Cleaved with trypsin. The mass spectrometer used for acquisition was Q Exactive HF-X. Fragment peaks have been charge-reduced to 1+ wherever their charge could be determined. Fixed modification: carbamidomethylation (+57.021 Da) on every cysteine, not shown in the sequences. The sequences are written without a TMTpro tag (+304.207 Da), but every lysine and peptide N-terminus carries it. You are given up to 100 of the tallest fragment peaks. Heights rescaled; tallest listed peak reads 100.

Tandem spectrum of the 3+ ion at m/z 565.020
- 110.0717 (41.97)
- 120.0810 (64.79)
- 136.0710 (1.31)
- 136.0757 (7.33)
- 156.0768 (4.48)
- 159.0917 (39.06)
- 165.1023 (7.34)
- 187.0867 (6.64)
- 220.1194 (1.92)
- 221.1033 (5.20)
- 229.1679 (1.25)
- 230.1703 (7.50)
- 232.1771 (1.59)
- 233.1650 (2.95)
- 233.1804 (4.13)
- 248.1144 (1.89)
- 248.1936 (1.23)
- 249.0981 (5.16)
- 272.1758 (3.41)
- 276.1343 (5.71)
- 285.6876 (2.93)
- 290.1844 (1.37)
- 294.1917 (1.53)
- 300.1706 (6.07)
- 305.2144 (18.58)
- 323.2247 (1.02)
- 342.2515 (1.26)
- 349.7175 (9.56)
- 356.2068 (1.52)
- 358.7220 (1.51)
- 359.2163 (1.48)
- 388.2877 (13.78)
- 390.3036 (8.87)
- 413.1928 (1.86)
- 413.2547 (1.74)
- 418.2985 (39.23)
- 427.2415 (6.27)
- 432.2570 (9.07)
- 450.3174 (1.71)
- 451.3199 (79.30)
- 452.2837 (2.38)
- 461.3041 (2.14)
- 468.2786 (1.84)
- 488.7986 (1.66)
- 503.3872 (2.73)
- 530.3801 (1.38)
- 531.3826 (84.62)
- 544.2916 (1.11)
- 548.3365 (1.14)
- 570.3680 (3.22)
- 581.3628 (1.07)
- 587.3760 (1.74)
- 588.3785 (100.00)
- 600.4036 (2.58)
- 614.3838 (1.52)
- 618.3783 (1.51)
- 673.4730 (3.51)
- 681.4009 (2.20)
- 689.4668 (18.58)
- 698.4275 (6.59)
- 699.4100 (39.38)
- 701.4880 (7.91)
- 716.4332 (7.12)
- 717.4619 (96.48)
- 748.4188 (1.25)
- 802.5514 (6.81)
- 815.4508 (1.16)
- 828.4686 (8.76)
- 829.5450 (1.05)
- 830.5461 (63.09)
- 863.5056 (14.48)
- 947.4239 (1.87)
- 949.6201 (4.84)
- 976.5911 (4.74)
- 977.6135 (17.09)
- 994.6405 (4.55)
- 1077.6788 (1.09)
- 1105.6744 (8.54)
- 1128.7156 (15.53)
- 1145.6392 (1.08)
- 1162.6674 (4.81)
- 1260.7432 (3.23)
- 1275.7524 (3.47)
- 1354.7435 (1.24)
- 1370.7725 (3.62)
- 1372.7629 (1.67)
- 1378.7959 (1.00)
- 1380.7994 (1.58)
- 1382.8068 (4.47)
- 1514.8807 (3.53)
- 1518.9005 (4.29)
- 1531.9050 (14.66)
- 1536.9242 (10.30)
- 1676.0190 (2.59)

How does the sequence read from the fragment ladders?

With m/z 565.020 and charge 3+, the precursor has a neutral mass of 1692.038 Da.

y series | from C-terminus | start H2O + H+ (19.018):
y1 451.3199: +432.3021 = K(+304.21)
y2 588.3785: +137.0586 = H
y3 716.4332: +128.0547 = Q
y4 863.5056: +147.0724 = F
y5 976.5911: +113.0855 = L/I
y6 1162.6674: +186.0763 = W
y7 1275.7524: +113.0850 = L/I
From the last y ion to the whole peptide (MH+): 417.29 = L/I with the terminal +304.21

The b series goes from the N-terminus, and its starting value is a proton (1.007):
b1 418.2985: +417.2912 = L/I with the terminal +304.21
b2 531.3826: +113.0841 = L/I
b3 717.4619: +186.0793 = W
b4 830.5461: +113.0842 = L/I
b5 977.6135: +147.0674 = F
b6 1105.6744: +128.0609 = Q
Subtract the last b ion from the whole peptide (MH+, less water): 569.36 = possibly H + K(+304.21)

LLWLFQHK, calculated mass 1692.037 Da, is the peptide that was matched. Caveat: nothing in these steps tells L from I.

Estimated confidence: 99%
Peaks accounted for: 451.3199 (y1), 588.3785 (y2), 716.4332 (y3), 358.7220 (y3(2+)), 863.5056 (y4), 432.2570 (y4(2+)), 976.5911 (y5), 488.7986 (y5(2+)), 1162.6674 (y6), 1275.7524 (y7), 418.2985 (b1), 531.3826 (b2), 717.4619 (b3), 830.5461 (b4), 977.6135 (b5), 1105.6744 (b6), 570.3680 (y2-H2O), 698.4275 (y3-H2O), 699.4100 (y3-NH3), 1145.6392 (y6-NH3), 390.3036 (a1), 503.3872 (a2), 689.4668 (a3), 802.5514 (a4), 949.6201 (a5), 1077.6788 (a6), 272.1758 (int(LW-CO)), 276.1343 (int(FQ)), 300.1706 (int(LW)), 413.1928 (int(FQH)), 413.2547 (int(LWL)), 110.0717 (imm(H)), 120.0810 (imm(F)), 159.0917 (imm(W)), 305.2144 (whole tag)